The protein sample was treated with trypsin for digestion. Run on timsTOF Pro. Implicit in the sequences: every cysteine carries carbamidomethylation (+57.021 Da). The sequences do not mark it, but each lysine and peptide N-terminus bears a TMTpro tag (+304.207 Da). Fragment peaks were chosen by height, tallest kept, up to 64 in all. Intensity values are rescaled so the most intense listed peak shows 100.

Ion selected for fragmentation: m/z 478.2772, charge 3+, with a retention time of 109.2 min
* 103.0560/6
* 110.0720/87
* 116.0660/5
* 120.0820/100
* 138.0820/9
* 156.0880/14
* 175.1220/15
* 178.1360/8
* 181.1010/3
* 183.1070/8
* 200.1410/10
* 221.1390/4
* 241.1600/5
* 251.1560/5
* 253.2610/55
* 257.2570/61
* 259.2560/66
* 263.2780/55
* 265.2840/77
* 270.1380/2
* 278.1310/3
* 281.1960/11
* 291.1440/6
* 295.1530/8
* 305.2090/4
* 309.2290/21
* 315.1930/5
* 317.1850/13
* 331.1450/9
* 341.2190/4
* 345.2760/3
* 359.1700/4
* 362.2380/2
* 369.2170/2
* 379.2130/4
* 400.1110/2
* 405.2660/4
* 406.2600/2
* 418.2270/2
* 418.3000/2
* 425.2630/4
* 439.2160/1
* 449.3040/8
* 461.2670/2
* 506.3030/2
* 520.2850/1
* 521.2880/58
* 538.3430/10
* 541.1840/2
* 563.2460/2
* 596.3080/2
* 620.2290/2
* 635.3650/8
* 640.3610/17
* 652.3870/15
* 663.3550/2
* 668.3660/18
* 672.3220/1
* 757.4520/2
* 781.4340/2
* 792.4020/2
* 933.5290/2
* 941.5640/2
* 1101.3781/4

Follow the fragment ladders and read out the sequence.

The precursor appears at m/z 478.2772 with charge 3+; its neutral mass is 1431.810 Da.

y ladder, starting at 19.018 for water plus a proton, read from the C-terminus:
y1 175.1220: +156.1042 = R
y3 425.2630: +250.1410 = perhaps H + L/I (order unknown)
y4 538.3430: +113.0800 = L/I
y5 652.3870: +114.0440 = N
Taking the last y ion from MH+ leaves 780.43 = a gap that this step does not resolve

b series (read from the N-terminus; start 1.007, a proton):
b1 406.2600: +405.2527 = T with the terminal +304.21
b2 521.2880: +115.0280 = D
b3 668.3660: +147.0780 = F
b4 781.4340: +113.0680 = L/I

Sequence with mass gaps: TDFLNL[250.1410 Da]R. L is written for L/I.

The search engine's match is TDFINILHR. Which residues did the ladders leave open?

250.1410 = LH (calculated 250.143)
Peptide mass: 1431.816 Da (calculated).

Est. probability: 99%
Assigned peaks: imm(H) at 110.0720; imm(F) at 120.0820; y1 at 175.1220; y2-NH3 at 295.1530; internal INI at 341.2190; b1 at 406.2600; y3 at 425.2630; b2 at 521.2880; y4 at 538.3430; y5-NH3 at 635.3650; a3 at 640.3610; y5 at 652.3870; b3 at 668.3660; b4 at 781.4340